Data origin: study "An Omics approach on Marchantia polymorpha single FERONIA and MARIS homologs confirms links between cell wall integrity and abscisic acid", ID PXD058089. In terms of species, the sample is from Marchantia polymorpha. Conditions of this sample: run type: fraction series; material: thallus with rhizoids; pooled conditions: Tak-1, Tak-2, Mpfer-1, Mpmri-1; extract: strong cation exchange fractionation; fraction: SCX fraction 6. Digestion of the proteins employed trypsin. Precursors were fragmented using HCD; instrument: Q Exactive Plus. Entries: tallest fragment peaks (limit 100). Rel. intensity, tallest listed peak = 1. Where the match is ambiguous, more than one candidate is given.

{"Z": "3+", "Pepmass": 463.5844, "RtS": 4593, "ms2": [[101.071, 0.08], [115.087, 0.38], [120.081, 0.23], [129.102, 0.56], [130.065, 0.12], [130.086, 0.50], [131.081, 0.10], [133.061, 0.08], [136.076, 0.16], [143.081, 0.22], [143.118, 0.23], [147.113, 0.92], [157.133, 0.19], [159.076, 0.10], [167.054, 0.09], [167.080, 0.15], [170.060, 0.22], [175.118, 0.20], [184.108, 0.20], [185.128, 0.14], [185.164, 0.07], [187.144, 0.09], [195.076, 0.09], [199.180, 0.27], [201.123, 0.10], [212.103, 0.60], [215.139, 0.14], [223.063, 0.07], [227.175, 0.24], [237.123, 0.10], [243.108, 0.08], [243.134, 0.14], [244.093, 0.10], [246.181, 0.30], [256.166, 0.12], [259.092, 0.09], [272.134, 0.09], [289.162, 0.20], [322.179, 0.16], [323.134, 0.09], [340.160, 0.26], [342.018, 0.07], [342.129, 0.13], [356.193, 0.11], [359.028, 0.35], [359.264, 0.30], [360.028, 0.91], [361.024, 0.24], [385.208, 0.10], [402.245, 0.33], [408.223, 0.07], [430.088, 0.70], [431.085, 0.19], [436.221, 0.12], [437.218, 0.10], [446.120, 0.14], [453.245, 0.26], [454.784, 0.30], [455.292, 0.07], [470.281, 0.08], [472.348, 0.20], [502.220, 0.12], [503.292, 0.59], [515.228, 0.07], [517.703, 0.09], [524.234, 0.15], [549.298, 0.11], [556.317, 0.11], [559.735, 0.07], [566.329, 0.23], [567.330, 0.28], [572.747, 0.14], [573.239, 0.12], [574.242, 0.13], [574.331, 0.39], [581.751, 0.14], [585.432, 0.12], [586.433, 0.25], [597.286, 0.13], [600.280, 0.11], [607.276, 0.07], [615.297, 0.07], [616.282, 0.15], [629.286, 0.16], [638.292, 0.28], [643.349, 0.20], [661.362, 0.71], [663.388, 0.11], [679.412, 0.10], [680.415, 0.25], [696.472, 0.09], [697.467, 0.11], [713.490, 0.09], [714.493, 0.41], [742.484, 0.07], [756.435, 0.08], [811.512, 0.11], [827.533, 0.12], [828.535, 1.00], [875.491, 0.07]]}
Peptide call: AAIEETLSATLNR - 99%
Calculated mass: 1387.7307 Da; Matched intensity: 20%; Bonds covered: 11 of 12; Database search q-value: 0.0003; Source protein: Photosynthesis system II assembly factor Ycf48/Hcf136-like domain-containing protein (AXG93_2278s1110, A0A176WI58); Residues: 254-266; Organism: Marchantia polymorpha; Order not shown by the fragments: none
Assignments: y6 = 661.362, y4 = 503.292, y5 = 574.331, a2 = 115.087, y3 = 402.245, b2 = 143.081, y1 = 175.118, y6-H2O = 643.349, y2 = 289.162, y6-H2O^2 = 322.179, b6-H2O = 597.286, b3 = 256.166, y5-H2O = 556.317, b4 = 385.208, y2-NH3 = 272.134, y7-H2O = 756.435, b6 = 615.297, y8 = 875.491